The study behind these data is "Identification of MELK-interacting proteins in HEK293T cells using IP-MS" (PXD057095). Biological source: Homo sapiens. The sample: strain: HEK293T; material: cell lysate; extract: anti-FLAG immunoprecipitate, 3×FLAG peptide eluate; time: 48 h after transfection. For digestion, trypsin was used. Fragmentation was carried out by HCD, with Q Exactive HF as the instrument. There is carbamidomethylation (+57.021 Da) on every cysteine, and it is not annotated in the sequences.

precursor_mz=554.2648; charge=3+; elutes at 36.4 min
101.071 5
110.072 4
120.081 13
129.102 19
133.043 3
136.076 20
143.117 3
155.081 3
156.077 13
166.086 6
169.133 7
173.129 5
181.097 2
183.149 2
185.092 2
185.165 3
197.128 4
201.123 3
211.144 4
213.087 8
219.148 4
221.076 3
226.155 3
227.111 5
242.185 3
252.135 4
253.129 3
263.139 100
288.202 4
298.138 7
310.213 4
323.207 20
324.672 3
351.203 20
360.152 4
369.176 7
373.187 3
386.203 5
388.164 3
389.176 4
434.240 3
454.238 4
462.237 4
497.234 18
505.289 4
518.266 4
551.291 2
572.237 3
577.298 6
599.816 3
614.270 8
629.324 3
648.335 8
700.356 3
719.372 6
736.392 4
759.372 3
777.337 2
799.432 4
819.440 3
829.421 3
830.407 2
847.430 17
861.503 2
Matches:
1) LKPDFPDAYCNLAH [75%]
Observed mass: 1659.773 Da
Ion assignments: immonium H at 110.072 | immonium F at 120.081 | immonium C(cam) at 133.043 | immonium Y at 136.076 | y1 at 156.077 | y2 at 227.111 | b2 at 242.185 | y6 2+ at 389.176 | y4 at 454.238 | y5 at 614.270 | y6 at 777.337